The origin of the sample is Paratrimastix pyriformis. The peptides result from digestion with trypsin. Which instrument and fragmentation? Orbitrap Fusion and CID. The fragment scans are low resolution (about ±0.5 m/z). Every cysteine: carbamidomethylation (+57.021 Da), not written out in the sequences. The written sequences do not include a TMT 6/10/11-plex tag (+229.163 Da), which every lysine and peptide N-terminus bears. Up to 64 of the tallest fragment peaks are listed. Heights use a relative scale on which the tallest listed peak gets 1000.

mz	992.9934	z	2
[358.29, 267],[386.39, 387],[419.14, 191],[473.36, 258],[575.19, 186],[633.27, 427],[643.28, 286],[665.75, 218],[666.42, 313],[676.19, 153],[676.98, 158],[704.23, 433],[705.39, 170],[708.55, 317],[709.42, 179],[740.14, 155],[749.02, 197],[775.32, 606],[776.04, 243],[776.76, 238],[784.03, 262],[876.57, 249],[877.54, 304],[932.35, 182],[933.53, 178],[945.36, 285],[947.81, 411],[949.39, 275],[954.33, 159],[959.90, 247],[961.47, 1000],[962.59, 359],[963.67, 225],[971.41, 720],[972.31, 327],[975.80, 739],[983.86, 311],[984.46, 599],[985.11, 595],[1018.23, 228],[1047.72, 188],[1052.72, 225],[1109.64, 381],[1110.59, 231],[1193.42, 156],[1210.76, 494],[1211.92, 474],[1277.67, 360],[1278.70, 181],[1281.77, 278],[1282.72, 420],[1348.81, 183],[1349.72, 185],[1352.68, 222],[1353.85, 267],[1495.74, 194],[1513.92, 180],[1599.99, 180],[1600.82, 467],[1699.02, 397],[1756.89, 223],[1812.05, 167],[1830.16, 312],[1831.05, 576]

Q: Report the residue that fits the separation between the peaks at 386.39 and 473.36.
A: The residue matching the gap of 86.97 is serine (S), residue mass 87.03.

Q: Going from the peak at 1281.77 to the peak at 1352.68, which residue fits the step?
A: gap=70.91; residue=alanine (A); residue mass=71.04

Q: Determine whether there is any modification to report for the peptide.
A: No.

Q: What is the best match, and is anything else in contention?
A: GVSCAATGNTEAFAMLR - 0.99

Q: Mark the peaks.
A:
m/z 358.29: a2
m/z 386.39: b2
m/z 419.14: y3
m/z 473.36: b3
m/z 633.27: b4
m/z 676.98: y13++
m/z 704.23: b5
m/z 705.39: b5 M+1
m/z 708.55: y6
m/z 709.42: y6 M+1
m/z 775.32: b6
m/z 876.57: b7
m/z 984.46: precursor-H2O++
m/z 1047.72: b9
m/z 1052.72: y9
m/z 1109.64: y10
m/z 1110.59: y10 M+1
m/z 1210.76: y11
m/z 1211.92: y11 M+1
m/z 1277.67: b11
m/z 1278.70: b11 M+1
m/z 1281.77: y12
m/z 1348.81: b12
m/z 1349.72: b12 M+1
m/z 1352.68: y13
m/z 1495.74: b13
m/z 1599.99: y15
m/z 1699.02: y16

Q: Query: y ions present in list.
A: y3, y6, y9, y10, y11, y12, y13, y15 and y16.

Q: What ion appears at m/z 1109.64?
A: The annotation at m/z 1109.64 is y10, which stands for the last 10 residues (GNTEAFAMLR), charge 1+.

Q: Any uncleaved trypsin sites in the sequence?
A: Zero missed sites.